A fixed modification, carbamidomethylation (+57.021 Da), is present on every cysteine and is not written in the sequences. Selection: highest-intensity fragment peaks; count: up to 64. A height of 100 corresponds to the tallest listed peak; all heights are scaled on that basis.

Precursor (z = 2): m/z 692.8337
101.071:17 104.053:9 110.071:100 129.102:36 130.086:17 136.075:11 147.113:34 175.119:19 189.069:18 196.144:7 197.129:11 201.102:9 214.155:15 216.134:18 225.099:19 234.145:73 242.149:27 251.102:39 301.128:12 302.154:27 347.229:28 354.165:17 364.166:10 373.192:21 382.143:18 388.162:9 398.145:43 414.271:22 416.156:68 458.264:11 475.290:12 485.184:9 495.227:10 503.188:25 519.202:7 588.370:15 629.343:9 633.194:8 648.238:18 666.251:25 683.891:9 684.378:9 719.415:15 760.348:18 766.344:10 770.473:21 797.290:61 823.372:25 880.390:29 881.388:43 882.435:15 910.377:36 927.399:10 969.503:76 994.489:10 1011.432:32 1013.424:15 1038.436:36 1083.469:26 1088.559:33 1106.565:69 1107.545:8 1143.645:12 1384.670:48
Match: DYHSYMLQISK, 0.99
Modified residues: none | Calculated monoisotopic mass: 1383.6493 Da | Share of listed intensity explained: 68% | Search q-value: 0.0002 | Stretches of unproven order: D1-Y2
Peak labels: y1 +K = 147.113, y2 +S = 234.145, y3 +I = 347.229, y4 +Q = 475.290, y5 +L = 588.370, y6 +M = 719.415, y8 +SY = 969.503, y9 +H = 1106.565, b3 +DYH = 416.156, b4 +S = 503.188, b5 +Y = 666.251, b6 +M = 797.290, b7 +L = 910.377, b8 +Q = 1038.436, y1-H2O = 129.102, y1-NH3 = 130.086, y2-H2O = 216.134, y4-NH3 = 458.264, y9-H2O = 1088.559, b3-H2O = 398.145, b5-H2O = 648.238, a2 = 251.102, a3 = 388.162, internal LQ-CO = 214.155, internal HS = 225.099, internal LQ = 242.149, internal YH = 301.128, internal MLQ = 373.192, internal SYM = 382.143, internal SYML = 495.227, internal HSYM = 519.202, Imm-Q = 101.071, Imm-M = 104.053, Imm-H = 110.071, Imm-Y = 136.075

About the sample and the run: The sample: material: cells. The sample was digested using trypsin. MS/MS acquired on Orbitrap Fusion Lumos.